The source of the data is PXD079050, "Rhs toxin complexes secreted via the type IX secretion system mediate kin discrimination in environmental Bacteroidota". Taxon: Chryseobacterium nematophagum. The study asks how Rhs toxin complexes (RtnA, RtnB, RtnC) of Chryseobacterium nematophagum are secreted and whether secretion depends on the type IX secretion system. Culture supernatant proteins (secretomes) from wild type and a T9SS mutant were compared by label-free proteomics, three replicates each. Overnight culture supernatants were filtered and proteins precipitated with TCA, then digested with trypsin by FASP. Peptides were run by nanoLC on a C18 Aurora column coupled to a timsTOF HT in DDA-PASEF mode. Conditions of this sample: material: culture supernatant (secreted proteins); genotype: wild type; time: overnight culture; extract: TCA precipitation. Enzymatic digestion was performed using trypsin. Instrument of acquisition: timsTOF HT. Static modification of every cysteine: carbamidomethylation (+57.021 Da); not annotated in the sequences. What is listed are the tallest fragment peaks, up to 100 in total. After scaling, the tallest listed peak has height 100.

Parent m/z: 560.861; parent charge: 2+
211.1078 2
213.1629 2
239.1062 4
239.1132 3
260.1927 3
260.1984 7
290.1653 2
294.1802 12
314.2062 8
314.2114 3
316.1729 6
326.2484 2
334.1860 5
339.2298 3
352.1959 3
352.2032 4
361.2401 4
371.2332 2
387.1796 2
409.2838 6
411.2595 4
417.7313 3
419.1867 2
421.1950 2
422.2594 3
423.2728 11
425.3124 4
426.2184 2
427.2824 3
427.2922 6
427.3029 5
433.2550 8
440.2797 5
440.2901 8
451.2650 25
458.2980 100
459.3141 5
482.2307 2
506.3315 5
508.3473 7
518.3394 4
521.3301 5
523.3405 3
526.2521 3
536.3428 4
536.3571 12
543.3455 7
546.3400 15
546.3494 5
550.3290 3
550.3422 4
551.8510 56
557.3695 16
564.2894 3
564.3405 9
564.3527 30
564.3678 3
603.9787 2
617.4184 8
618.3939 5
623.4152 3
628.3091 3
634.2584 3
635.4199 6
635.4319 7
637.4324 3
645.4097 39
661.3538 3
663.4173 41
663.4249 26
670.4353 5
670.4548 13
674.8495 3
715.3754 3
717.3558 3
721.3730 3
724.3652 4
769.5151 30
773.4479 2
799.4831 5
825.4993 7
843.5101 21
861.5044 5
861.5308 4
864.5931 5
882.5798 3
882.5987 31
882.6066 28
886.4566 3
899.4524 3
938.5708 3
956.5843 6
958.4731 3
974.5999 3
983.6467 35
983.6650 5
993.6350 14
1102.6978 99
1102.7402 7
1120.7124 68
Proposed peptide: HTLVLVPTLK (prob. 99%)
Modified residues: none
Elemental formula: C53H93N13O13
Matched intensity: 60%
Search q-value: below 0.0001
Precursor neutral mass: 1119.707 Da
Order not shown by the fragments: none
Peak annotations:
  239.1132 b2+
  260.1984 y2+
  314.2062 int(TLV)
  334.1860 b3-H2O+
  352.1959 b3+
  361.2401 y3+
  411.2595 int(LVPT)
  422.2594 b8-H2O++
  423.2728 a4+
  425.3124 int(LVLV)
  427.2922 int(TLVL)
  433.2550 b4-H2O+
  440.2901 y4-H2O+
  451.2650 b4+
  458.2980 y4+
  536.3571 a5+
  546.3400 b5-H2O+
  551.8510 precursor-H2O++
  557.3695 y5+
  564.3527 b5+
  635.4199 a6+
  645.4097 b6-H2O+
  663.4173 b6+
  670.4548 y6+
  769.5151 y7+
  843.5101 b8-H2O+
  861.5308 b8+
  864.5931 y8-H2O+
  882.5987 y8+
  956.5843 b9-H2O+
  974.5999 b9+
  983.6467 y9+
  1120.7124 precursor+